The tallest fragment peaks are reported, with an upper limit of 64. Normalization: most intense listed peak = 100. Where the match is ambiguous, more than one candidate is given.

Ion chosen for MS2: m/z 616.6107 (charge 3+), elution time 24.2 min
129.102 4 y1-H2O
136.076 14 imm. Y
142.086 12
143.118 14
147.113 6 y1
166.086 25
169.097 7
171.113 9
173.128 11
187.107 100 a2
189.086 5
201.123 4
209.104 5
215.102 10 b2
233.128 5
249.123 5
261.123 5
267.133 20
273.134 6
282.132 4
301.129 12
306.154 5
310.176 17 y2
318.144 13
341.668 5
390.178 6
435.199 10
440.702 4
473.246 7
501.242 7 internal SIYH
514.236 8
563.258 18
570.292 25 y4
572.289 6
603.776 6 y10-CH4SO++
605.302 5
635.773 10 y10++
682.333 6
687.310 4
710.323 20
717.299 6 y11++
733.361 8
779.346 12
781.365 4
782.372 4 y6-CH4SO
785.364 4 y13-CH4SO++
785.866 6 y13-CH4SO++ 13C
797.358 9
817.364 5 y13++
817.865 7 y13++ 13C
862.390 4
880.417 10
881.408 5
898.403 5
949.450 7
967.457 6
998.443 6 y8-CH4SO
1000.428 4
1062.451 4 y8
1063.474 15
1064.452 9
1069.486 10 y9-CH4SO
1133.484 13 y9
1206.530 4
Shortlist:
* DVSIYHADTM[Oxidation]EPYYK (0.99)
Molecular formula: C83H118N18O28S
Backbone bonds with an ion: 8 of 14
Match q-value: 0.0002
Protein match: Larval serum protein 1 beta chain (Lsp1beta, P11996)

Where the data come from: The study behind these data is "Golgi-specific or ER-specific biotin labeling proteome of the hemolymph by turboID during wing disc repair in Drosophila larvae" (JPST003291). Sampled organism(s): Drosophila melanogaster. The study asks which fat body-derived humoral proteins, secreted through the Golgi, support wing imaginal disc repair in Drosophila larvae. Golgi-targeted (Mgat2-V5-TurboID), ER-targeted (BirA*G3-ER) or cytosolic (V5-TurboID) biotin ligases were expressed in the fat body. Biotinylated hemolymph proteins were profiled at 0 h and 6 h after genetic wing disc ablation, or without ablation, in three biological replicates. Larval hemolymph was collected; biotinylated proteins were captured on NeutrAvidin beads, trypsin-digested and desalted on SDB tips. Peptides ran on EASY-nLC 1200 with a C18 nano column and Q Exactive in data-dependent mode, with label-free quantification. Recorded for this sample: material: larval hemolymph; genotype: fat body Mgat2-V5-TurboID (Golgi-targeted); treatment: wing disc ablation. The proteins were cleaved with trypsin. The peptide ions were fragmented by HCD; the mass spectrometer was Q Exactive.